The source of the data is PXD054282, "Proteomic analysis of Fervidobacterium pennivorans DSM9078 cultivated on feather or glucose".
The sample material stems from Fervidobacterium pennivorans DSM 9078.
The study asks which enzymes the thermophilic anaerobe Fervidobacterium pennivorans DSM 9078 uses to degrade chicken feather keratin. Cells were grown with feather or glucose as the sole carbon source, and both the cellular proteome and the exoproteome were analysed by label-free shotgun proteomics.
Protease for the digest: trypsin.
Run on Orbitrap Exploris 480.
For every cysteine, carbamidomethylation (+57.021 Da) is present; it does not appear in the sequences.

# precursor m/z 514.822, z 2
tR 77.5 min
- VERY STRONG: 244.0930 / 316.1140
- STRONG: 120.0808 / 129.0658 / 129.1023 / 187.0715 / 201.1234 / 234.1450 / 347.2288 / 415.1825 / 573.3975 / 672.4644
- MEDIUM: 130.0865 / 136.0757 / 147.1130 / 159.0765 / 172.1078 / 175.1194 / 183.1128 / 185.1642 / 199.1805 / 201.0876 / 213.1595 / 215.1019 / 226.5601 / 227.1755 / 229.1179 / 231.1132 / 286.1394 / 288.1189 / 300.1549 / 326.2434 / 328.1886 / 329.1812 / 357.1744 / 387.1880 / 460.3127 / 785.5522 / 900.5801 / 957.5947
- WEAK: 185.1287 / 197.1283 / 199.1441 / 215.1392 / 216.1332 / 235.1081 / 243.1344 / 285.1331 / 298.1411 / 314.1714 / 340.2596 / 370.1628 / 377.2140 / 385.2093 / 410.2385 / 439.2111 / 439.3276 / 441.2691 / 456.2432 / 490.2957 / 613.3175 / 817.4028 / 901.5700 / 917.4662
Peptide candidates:
* AGDLVLLLSK - almost certain, 99%
PTMs: none
Molecular formula: C47H85N11O14
Calculated monoisotopic mass: 1027.6277 Da
Backbone bonds with an ion: 9 of 9
Source protein: Sugar phosphate isomerase involved in capsule formation (Ferpe_1863, H9UEH0)
Organism: Fervidobacterium pennivorans
Precursor neutral mass: 1027.629 Da
What each peak is:
- y1, 147.1130
- y2, 234.1450
- y3, 347.2288
- y4, 460.3127
- y5, 573.3975
- y6, 672.4644
- y7, 785.5522
- y8, 900.5801
- y9, 957.5947
- b2, 129.0658
- b3, 244.0930
- b4, 357.1744
- b5, 456.2432
- y1-H2O, 129.1023
- y1-NH3, 130.0865
- y2-H2O, 216.1332
- a4, 329.1812
- internal GDL, 286.1394
- internal LVL, 326.2434
- internal DLV, 328.1886
- internal LLL, 340.2596
- internal GDLV, 385.2093
- internal LVLL, 439.3276
- internal DLVL, 441.2691